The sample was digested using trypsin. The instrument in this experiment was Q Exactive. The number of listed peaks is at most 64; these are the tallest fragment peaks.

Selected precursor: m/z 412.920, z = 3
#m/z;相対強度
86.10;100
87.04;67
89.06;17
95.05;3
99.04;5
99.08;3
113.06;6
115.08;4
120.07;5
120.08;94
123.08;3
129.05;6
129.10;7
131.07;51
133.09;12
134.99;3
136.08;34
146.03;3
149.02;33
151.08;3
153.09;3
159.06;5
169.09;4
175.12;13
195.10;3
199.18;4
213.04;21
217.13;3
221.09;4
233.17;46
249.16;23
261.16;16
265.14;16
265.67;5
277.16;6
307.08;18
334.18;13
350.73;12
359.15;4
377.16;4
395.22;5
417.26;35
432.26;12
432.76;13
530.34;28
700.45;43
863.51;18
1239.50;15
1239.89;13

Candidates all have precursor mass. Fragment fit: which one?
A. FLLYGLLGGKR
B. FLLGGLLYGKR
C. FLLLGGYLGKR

Candidate A: FLLYGLLGGKR. The b and y ion matches total 9 for A, 4 for B and 4 for C.

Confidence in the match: very high, 99%
Ion assignments:
  86.10 imm. L/I
  120.08 imm. F
  136.08 imm. Y
  175.12 y1
  221.09 int(YG)
  233.17 a2
  249.16 int(LY-CO)
  261.16 b2
  265.67 y5++
  277.16 int(LY)
  334.18 int(LYG)
  350.73 y7++
  417.26 y4
  432.26 y8++
  432.76 y8++ isotope
  530.34 y5
  700.45 y7
  863.51 y8